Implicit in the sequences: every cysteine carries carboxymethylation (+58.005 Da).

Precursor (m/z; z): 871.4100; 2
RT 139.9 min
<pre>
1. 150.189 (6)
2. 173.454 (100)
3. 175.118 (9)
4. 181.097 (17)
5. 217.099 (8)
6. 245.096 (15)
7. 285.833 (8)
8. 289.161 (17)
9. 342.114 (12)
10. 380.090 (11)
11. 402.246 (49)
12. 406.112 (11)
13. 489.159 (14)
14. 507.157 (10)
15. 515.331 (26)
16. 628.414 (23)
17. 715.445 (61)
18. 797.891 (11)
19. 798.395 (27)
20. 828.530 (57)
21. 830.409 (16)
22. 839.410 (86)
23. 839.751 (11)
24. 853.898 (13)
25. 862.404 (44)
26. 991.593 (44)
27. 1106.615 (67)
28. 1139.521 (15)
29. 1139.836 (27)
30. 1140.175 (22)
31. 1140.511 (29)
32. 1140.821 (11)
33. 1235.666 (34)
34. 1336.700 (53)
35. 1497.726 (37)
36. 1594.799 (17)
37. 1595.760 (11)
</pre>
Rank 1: M[Oxidation]PCTEDYLSLILNR
Match confidence: 99%
Mods: oxidation on M1
Calculated mass: 1740.8063 Da
Precursor error: -0.5 ppm
Share of listed intensity explained: 67%
Bonds covered: 13 of 13
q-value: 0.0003
Organism: Bos taurus
Assignments:
<pre>
1. 150.189 (6) = ?
2. 173.454 (100) = ?
3. 175.118 (9) = y1+
4. 181.097 (17) = b2-CH4SO+
5. 217.099 (8) = a2+
6. 245.096 (15) = b2+
7. 285.833 (8) = ?
8. 289.161 (17) = y2+
9. 342.114 (12) = b3-CH4SO+
10. 380.090 (11) = ?
11. 402.246 (49) = y3+
12. 406.112 (11) = b3+
13. 489.159 (14) = ?
14. 507.157 (10) = b4+
15. 515.331 (26) = y4+
16. 628.414 (23) = y5+
17. 715.445 (61) = y6+
18. 797.891 (11) = y13++
19. 798.395 (27) = ?
20. 828.530 (57) = y7+
21. 830.409 (16) = ?
22. 839.410 (86) = prec-CH4SO++
23. 839.751 (11) = ?
24. 853.898 (13) = ?
25. 862.404 (44) = prec-H2O++
26. 991.593 (44) = y8+
27. 1106.615 (67) = y9+
28. 1139.521 (15) = ?
29. 1139.836 (27) = ?
30. 1140.175 (22) = ?
31. 1140.511 (29) = ?
32. 1140.821 (11) = ?
33. 1235.666 (34) = y10+
34. 1336.700 (53) = y11+
35. 1497.726 (37) = y12+
36. 1594.799 (17) = ?
37. 1595.760 (11) = ?
</pre>

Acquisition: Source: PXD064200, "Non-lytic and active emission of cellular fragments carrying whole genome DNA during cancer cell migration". The sample originates from Mus musculus. Cleavage enzyme: trypsin. The measurements were made on Orbitrap Fusion.